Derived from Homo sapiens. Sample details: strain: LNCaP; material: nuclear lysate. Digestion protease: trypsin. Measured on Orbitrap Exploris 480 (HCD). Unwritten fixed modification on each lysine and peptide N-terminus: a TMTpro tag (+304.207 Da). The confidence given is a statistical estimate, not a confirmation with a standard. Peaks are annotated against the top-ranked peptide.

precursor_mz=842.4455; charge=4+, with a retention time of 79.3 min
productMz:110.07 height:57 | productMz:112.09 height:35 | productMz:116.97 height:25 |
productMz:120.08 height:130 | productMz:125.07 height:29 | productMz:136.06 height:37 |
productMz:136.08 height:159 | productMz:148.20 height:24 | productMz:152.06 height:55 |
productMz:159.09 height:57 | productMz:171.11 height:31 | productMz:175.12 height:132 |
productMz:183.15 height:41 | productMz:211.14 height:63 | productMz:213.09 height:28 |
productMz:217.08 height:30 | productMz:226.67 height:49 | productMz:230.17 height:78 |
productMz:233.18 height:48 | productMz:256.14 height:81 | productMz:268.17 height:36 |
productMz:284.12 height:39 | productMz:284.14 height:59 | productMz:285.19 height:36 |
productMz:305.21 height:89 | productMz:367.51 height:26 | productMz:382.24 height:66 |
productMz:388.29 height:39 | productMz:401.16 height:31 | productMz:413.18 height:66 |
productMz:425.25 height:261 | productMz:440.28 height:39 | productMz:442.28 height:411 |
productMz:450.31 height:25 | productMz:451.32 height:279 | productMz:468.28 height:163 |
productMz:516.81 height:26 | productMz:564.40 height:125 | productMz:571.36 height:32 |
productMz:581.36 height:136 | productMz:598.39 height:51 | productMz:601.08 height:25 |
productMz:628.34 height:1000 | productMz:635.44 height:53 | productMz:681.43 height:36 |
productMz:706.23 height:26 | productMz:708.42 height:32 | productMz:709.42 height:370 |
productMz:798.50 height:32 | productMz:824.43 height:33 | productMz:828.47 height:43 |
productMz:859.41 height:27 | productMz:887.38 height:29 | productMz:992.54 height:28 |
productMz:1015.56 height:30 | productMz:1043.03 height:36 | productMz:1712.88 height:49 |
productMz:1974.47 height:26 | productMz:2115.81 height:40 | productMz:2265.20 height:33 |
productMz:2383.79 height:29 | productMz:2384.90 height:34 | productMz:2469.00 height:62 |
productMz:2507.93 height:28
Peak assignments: y1 at 451.32; y2 at 564.40; y3 at 635.44; y4 at 798.50; y14++ at 1015.56; b1 at 468.28; b2 at 581.36; b3 at 709.42; b5 at 992.54; a1 at 440.28; a3 at 681.43; ES internal at 217.08; PW-CO internal at 256.14; PW internal at 284.14; PWE internal at 413.18; imm. R-NH3 at 112.09; imm. F at 120.08; imm. Y at 136.08; imm. W at 159.09; tag ion at 305.21
Top candidate: YIQPWESEFIDSQRVWAEYALK [90%]
PTMs: only the fixed ones
Theoretical neutral mass: 3365.7582 Da
Bond coverage: 9 of 21
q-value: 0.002
Protein match: Pre-mRNA-processing-splicing factor 8 (PRPF8, Q6P2Q9)
Taxon: Homo sapiens